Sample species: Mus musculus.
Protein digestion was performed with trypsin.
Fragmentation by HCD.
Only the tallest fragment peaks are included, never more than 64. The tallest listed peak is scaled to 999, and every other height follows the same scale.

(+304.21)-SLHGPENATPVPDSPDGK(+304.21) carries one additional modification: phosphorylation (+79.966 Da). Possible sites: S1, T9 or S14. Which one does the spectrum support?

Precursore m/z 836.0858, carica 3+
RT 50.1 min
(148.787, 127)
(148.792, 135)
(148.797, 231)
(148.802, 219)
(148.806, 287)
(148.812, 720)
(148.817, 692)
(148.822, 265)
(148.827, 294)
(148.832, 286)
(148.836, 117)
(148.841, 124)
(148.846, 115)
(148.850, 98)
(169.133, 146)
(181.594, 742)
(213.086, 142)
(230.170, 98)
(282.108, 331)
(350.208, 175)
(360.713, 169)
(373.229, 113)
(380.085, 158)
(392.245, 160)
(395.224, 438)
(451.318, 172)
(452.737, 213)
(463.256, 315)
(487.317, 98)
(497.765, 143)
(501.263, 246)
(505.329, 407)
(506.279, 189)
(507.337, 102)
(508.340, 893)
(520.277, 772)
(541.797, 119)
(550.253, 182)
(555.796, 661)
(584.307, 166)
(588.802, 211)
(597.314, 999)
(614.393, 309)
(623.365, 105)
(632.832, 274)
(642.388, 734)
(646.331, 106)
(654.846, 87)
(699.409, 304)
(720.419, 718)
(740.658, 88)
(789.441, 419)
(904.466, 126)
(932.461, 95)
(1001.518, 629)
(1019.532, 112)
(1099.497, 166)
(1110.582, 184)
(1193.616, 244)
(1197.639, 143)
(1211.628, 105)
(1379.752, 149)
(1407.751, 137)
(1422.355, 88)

S14 fits y7 2+ at 550.253, y7 at 1099.497 and b11 at 1407.751; the alternative, T9, fails to. The evidence from b7 2+ at 520.277, b8 2+ at 555.796 and b3 at 642.388 fits S14 and not S1. The site turns out to be S14: (+304.21)-SLHGPENATPVPDS(+79.97)PDGK(+304.21).

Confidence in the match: confident, 99%
Fragment ions: internal PD 213.086 | b4 2+ 350.208 | y4 2+ 360.713 | internal PDS(+79.97) 380.085 | b1 392.245 | y5-H3PO4 2+ 395.224 | y1 451.318 | y6-H3PO4 2+ 452.737 | b6 2+ 463.256 | b2-H2O 487.317 | y7-H3PO4 2+ 501.263 | b2 505.329 | y2 508.340 | b7 2+ 520.277 | y7 2+ 550.253 | b8 2+ 555.796 | b9-H2O 2+ 597.314 | a3 614.393 | y3 623.365 | b3 642.388 | b10-NH3 2+ 646.331 | b10 2+ 654.846 | b4 699.409 | y4 720.419 | y5-H3PO4 789.441 | y6-H3PO4 904.466 | y7-H3PO4 1001.518 | y7 1099.497 | b8 1110.582 | b9-H2O 1193.616 | y9-H3PO4 1197.639 | b9 1211.628 | a11 1379.752 | b11 1407.751